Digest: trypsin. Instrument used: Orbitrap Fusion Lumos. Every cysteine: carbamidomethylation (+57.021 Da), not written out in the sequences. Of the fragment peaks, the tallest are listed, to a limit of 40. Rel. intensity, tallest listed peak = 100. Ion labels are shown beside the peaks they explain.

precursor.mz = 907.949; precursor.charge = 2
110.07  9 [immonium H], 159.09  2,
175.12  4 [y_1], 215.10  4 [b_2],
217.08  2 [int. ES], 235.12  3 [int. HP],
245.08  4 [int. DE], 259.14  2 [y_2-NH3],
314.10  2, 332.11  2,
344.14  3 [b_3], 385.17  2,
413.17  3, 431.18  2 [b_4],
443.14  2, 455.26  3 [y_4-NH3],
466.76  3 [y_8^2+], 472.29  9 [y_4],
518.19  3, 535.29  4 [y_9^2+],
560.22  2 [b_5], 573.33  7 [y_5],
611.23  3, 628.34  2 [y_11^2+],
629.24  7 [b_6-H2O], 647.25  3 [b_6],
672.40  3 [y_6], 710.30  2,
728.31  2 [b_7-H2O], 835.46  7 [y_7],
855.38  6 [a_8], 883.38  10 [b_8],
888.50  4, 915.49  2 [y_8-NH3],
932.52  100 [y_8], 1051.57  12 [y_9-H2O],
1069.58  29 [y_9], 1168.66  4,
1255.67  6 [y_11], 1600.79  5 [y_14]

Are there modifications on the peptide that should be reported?
Modifications to report: none.

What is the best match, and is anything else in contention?
VDESESVHPYVTPVTR (0.99)

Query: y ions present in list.
y1, y4, y5, y6, y7, y8, y9, y11 and y14.